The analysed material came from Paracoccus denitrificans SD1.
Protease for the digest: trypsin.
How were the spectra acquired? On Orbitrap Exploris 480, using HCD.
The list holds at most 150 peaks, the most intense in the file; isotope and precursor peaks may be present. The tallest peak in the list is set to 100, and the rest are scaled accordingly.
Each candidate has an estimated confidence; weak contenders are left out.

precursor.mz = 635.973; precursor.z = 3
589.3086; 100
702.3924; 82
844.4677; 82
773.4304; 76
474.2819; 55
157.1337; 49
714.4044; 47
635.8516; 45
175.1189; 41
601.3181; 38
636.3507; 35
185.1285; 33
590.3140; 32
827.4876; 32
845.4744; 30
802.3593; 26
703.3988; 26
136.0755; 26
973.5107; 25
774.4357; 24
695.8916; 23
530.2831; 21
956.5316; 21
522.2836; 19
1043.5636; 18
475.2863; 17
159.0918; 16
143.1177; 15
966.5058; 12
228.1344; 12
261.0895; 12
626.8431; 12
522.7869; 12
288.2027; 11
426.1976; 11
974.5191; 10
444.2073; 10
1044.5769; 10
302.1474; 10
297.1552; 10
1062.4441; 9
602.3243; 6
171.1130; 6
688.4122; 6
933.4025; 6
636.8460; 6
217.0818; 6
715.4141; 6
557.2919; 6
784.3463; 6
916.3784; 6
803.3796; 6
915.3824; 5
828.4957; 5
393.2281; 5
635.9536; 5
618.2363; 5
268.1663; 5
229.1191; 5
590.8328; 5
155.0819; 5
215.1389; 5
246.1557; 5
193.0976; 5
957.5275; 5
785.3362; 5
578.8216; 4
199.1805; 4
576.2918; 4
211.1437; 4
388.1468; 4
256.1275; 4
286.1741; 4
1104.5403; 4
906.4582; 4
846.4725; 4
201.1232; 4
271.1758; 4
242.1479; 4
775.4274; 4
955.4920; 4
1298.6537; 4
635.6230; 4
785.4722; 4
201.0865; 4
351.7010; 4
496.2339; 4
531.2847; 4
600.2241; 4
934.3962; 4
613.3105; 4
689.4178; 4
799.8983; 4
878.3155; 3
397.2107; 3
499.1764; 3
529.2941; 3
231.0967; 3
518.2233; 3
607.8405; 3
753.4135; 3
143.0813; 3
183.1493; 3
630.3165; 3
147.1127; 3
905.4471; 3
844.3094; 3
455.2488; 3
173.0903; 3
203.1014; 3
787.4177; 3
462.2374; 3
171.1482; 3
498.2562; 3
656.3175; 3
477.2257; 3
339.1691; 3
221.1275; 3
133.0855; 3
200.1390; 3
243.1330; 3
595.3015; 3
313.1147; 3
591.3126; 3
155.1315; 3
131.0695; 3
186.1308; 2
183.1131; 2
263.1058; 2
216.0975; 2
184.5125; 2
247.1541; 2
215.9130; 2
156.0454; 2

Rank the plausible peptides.
ALTETNGDMEAAIDWLR
Conf.: 0.99
Not ruled out: none

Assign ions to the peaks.
ion	m/z
y1	175.1189
y2	288.2027
y3	474.2819
y4	589.3086
y5	702.3924
y5²⁺	351.7010
y6	773.4304
y7	844.4677
y8	973.5107
b2	185.1285
b3	286.1741
b8	802.3593
b9	933.4025
b10	1062.4441
y2-NH3	271.1758
y8-H2O	955.4920
b3-H2O	268.1663
b4-H2O	397.2107
b5-H2O	498.2562
b8-H2O	784.3463
b8-NH3	785.3362
b9-H2O	915.3824
b9-NH3	916.3784
a2	157.1337
internal AA	143.0813
internal EA-CO	173.0903
internal EA	201.0865
internal ID-CO	201.1232
internal TE-CO	203.1014
internal LT	215.1389
internal TN	216.0975
internal ID	229.1191
internal TE	231.0967
internal ME	261.0895
internal TNGD	388.1468
immonium W	159.0918
b2 M+1	186.1308
y3 M+1	475.2863
y4 M+1	590.3140
y4 M+2	591.3126
y5 M+1	703.3988
y6 M+1	774.4357
y7 M+1	845.4744
y7 M+2	846.4725
y8 M+1	974.5191

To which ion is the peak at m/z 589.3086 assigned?
m/z 589.3086 = y4; the last 4 residues (DWLR), charge 1+.